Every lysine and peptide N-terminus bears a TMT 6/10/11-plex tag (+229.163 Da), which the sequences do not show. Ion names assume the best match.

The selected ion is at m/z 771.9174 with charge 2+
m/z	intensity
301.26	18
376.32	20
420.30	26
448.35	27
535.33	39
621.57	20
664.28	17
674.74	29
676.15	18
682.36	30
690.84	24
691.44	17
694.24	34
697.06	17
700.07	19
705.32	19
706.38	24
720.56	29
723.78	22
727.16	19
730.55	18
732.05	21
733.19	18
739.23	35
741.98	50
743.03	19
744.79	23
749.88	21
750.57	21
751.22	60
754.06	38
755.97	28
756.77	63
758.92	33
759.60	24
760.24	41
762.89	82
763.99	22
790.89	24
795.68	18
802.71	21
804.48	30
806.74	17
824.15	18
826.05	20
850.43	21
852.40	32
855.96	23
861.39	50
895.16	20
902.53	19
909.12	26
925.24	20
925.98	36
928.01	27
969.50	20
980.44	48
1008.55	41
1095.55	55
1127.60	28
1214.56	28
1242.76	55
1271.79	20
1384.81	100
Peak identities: 691.44 = y7, 804.48 = y8 +L, 861.39 = y9 +G, 1008.55 = y10 +F, 1095.55 = y11 +S, 1242.76 = y12 +F, 301.26 = b1 +A, 448.35 = b2 +F, 535.33 = b3 +S, 682.36 = b4 +F, 739.23 = b5 +G, 852.40 = b6 +L, 980.44 = b8 +GA, 1127.60 = b9 +F, 1214.56 = b10 +S, 1271.79 = b11 +G, 664.28 = b4-H2O, 420.30 = a2, 762.89 = precursor-H2O 2+
Suggested sequence: AFSFGLGAFSGPR
Certainty: 0.99
Could also be: -
Mods: only the fixed ones | Mass error: +0.6 ppm | Matched intensity: 36% | Bonds covered: 10 of 12 | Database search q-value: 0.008 | Source protein: Amine oxidase [copper-containing] 3 (Aoc3, O70423) | Residues: 336-348 | Organism: Mus musculus | Cleavage: one end was not made by the enzyme | Order taken from the database: G7-A8, P12-R13

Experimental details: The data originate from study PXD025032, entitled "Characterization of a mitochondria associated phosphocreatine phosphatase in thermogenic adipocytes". organism=Mus musculus. Digestion was done with trypsin. Instrument: Orbitrap Fusion Lumos (fragmentation by CID). Expect fragment mass errors of up to 0.5 m/z.